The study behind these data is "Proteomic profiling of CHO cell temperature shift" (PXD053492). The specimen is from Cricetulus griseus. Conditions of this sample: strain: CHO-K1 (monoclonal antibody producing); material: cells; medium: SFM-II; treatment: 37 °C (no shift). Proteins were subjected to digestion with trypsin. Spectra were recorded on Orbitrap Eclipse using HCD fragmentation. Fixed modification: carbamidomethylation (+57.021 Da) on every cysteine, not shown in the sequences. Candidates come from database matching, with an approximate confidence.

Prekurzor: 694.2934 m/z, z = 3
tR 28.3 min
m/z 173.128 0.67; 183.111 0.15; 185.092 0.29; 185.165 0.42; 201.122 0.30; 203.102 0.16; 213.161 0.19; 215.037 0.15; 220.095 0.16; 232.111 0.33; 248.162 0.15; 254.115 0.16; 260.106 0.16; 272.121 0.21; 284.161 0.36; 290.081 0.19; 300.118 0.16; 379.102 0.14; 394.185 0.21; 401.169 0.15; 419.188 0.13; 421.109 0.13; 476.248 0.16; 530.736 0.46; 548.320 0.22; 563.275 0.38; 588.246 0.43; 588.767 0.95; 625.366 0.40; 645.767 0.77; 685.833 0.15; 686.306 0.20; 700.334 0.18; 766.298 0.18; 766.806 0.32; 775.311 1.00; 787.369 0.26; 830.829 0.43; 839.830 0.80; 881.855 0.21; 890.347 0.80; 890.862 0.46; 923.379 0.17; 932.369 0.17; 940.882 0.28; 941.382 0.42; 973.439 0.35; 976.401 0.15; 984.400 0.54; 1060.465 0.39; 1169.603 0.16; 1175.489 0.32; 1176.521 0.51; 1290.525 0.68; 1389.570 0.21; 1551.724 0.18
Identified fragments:
m/z 775.311: y14++
m/z 890.347: y16++
m/z 839.830: y15++
m/z 645.767: y12++
m/z 1290.525: y12
m/z 173.128: a2
m/z 984.400: y18++
m/z 530.736: y10++
m/z 588.246: y11++
m/z 830.829: y15-H2O++
m/z 941.382: y17++ isotope
m/z 1060.465: y10
m/z 563.275: y5
m/z 284.161: b3-H2O
m/z 973.439: y9
m/z 232.111: CV-CO internal
m/z 1175.489: y11
m/z 766.806: y14-NH3++
m/z 201.122: b2
m/z 185.092: TT-H2O internal
m/z 940.882: y17++
m/z 787.369: y7
m/z 1389.570: y13
m/z 394.185: y7++
m/z 881.855: y16-NH3++
m/z 290.081: EC internal
m/z 700.334: y6
m/z 766.298: y14-H2O++
m/z 932.369: y17-NH3++
m/z 260.106: CV internal
m/z 203.102: TT internal
m/z 476.248: y4
m/z 248.162: y2
m/z 183.111: b2-H2O
Assignment: LSTTECVDDSGESHSNNTK
ID confidence: near certain, 99%
Mods: only the fixed ones
Monoisotopic mass: 2079.8651 Da
Error: -3.2 ppm
Matched intensity: 70%
Bond coverage: 15 of 18
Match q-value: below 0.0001
Source protein: Peroxidasin (Pxdn, G3HBI1)
Species: Cricetulus griseus